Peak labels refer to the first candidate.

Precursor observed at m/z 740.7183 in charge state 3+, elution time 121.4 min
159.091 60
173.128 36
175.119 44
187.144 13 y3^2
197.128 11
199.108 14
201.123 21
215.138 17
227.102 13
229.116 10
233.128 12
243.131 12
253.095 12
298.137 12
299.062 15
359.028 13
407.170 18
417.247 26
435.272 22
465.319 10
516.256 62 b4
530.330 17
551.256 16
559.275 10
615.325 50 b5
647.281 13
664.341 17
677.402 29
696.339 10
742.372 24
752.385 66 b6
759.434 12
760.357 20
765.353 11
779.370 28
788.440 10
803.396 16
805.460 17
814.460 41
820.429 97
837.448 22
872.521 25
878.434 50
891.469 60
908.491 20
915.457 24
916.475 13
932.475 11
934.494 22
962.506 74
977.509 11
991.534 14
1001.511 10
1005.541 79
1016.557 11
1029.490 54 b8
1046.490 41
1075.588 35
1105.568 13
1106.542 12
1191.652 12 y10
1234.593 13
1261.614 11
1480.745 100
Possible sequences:
- RPFDVHYNPYTQSIEIIK (90%)
PTMs: none; Precursor error: -2.0 ppm; Matched intensity: 15%; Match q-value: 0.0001; Precursor neutral mass: 2219.133 Da; Residues whose order the peaks leave open: R1-D4, Y7-N8, P9-E15, I16-K18

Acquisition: The sample was sourced from Schistosoma mansoni. Recorded for this sample: material: male head; time: adult, 45 days after mouse infection; sex: male. Enzymatic digestion was performed using trypsin.